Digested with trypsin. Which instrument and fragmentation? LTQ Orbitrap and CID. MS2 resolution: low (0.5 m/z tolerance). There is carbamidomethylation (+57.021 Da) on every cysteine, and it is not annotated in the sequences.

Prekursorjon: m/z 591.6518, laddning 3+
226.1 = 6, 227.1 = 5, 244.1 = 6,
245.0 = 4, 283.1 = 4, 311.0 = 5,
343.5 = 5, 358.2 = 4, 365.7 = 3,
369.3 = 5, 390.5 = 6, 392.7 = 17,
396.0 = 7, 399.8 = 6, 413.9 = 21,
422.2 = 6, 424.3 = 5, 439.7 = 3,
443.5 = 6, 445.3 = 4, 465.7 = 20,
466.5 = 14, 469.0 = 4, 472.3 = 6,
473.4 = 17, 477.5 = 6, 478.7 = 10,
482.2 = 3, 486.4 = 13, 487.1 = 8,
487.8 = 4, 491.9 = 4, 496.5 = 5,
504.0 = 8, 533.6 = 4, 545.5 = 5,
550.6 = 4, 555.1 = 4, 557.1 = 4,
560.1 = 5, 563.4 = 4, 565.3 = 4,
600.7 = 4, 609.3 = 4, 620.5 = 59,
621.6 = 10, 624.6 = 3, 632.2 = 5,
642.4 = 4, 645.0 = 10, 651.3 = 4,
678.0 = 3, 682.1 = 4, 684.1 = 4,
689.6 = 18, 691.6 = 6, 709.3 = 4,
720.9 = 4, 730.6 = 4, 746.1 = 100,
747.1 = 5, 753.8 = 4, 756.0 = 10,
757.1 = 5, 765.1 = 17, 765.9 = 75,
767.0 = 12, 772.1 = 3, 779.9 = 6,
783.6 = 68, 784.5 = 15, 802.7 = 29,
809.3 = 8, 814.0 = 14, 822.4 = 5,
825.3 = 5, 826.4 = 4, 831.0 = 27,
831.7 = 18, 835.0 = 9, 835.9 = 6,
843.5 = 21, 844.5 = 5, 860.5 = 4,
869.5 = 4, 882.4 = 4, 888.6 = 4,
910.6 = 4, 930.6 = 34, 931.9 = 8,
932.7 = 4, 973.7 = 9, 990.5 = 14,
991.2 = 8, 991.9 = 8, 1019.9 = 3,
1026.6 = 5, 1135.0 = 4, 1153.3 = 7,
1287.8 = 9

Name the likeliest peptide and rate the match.
NENKPFLFYFNIVK
Assignment confidence: firm, 99%
Alternative assignments: none

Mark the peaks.
- 358.2: b3+
- 465.7: y7++
- 473.4: y4+
- 486.4: b4+
- 487.1: b8-H2O++
- 620.5: y5+
- 621.6: y5+ 13C
- 730.6: b6+
- 765.9: y12++
- 783.6: y6+
- 784.5: y6+ 13C
- 814.0: b13++
- 843.5: b7+
- 844.5: b7+ 13C
- 930.6: y7+
- 990.5: b8+
- 1287.8: y10+